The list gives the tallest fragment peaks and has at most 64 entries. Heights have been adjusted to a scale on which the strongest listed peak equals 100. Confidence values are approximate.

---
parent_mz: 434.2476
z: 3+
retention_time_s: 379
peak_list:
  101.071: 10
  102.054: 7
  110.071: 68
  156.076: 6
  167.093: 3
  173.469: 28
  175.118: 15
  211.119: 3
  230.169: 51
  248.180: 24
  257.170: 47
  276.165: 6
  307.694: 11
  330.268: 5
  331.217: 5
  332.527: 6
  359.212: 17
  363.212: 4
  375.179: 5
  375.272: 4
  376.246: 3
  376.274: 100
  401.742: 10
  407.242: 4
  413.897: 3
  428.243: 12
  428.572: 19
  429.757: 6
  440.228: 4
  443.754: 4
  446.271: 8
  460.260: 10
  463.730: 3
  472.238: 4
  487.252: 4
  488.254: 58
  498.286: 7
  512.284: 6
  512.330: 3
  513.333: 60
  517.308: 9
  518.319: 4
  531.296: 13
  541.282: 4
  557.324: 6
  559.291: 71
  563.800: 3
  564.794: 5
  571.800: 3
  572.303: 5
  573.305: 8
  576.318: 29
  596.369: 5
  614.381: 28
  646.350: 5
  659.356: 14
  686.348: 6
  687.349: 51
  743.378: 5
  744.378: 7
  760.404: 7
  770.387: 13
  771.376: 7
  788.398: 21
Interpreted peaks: [(101.071, "Q immonium"), (102.054, "E immonium"), (110.071, "H immonium"), (230.169, "whole tag"), (257.170, "y(2)(2+)"), (307.694, "y(3)(2+)"), (331.217, "a(1)"), (359.212, "b(1)"), (363.212, "y(4)-NH3(2+)"), (376.274, "y(1)"), (407.242, "y(5)(2+)"), (428.243, "precursor-H2O(3+)"), (428.572, "precursor-NH3(3+)"), (460.260, "a(2)"), (488.254, "b(2)"), (513.333, "y(2)"), (531.296, "a(3)"), (541.282, "b(3)-H2O"), (559.291, "b(3)"), (596.369, "y(3)-H2O"), (614.381, "y(3)"), (659.356, "a(4)"), (687.349, "b(4)"), (760.404, "a(5)"), (770.387, "b(5)-H2O"), (771.376, "b(5)-NH3"), (788.398, "b(5)")]
Leading candidate: [TMT6plex]-EEAQTHK[TMT6plex] 99%
Mods: a TMT 6/10/11-plex tag on the N-terminus and a TMT 6/10/11-plex tag on K7 | Formula: C50[13C]8H95N13[15N]2O18 | Calculated mass: 1299.7189 Da | Error: +1.6 ppm | Matched intensity: 73% | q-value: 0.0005 | Protein match: Core Histone H2A/H2B/H3 domain-containing protein (CTHT_0022520, G0S4E4) | Taxon: Chaetomium thermophilum | Measured neutral mass: 1299.721 Da | Residues whose order the peaks leave open: none

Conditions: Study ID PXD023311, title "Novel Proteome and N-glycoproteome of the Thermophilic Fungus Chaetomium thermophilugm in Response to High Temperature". The sample comes from Thermochaetoides thermophila. Experimental condition: strain: CGMCC 3.17990; material: mycelium; medium: CCM medium; time: 3 days growth; temperature: 30, 50 and 55 °C mixed in one TMT set; fraction: 2. The protease used was trypsin. Precursors were fragmented using HCD; instrument: Q Exactive Plus.